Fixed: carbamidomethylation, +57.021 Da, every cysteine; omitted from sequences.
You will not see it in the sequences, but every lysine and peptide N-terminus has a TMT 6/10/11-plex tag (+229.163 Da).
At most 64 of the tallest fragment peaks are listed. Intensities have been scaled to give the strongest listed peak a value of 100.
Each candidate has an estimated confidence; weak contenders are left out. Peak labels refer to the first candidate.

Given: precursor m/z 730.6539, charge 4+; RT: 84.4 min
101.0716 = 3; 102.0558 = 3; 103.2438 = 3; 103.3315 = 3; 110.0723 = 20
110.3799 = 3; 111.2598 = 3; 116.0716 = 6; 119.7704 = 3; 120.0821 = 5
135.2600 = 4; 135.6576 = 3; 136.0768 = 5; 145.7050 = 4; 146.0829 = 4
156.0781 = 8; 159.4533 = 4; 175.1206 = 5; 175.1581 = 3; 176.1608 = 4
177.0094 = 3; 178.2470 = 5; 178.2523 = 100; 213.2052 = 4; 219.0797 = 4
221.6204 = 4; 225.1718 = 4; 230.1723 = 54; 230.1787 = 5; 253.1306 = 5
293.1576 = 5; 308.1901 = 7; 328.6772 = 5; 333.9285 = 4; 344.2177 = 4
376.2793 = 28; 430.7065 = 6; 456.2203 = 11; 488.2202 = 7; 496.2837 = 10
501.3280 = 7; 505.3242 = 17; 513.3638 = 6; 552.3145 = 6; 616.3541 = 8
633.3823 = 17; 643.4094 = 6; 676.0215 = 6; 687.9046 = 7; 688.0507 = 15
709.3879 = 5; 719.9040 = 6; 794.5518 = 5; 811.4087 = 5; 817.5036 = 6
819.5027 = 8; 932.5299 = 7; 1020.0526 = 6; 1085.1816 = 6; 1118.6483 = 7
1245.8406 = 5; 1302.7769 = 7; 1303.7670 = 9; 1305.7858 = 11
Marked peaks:
376.2793,y1 +K
505.3242,y2 +E
633.3823,y3 +Q
817.5036,y5 +AL
932.5299,y6 +D
293.1576,b3^2 +AM[+15.9949]H
328.6772,b4^2 +A
430.7065,b6^2 +GM[+15.9949]
488.2202,b7^2 +D
616.3541,y3-NH3
308.1901,y3-H2O^2
101.0716,Q immonium
102.0558,E immonium
110.0723,H immonium
120.0821,F immonium
230.1723,whole tag
Best candidate: AM[+15.9949]HAGM[+15.9949]DAVKPFLAGDALQEK [99%]
PTMs: oxidation on M2 and oxidation on M6 | Elemental formula: C120[13C]12H214N29[15N]3O37S2 | Calculated mass: 2918.5603 Da | Mass error: +9.0 ppm | Share of listed intensity explained: 35% | Bonds covered: 9 of 20 | Protein match: Cobalamin B12-binding domain protein (Dhaf_2641, B8FW55) | Protein positions: 68-88 | Observed mass: 2918.586 Da | Order taken from the database: A1-H3, G5-M6, A8-G15, A17-L18

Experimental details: Sampled organism(s): Desulfitobacterium hafniense DCB-2. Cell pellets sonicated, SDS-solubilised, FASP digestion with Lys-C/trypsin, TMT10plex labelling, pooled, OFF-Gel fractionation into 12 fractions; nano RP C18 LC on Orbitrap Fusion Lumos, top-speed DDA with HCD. Experimental condition: strain: DCB-2; material: cells; extract: OFF-Gel peptide fraction; fraction: 05. Protein digestion was performed with trypsin. Instrument: Orbitrap Fusion Lumos (fragmentation by HCD).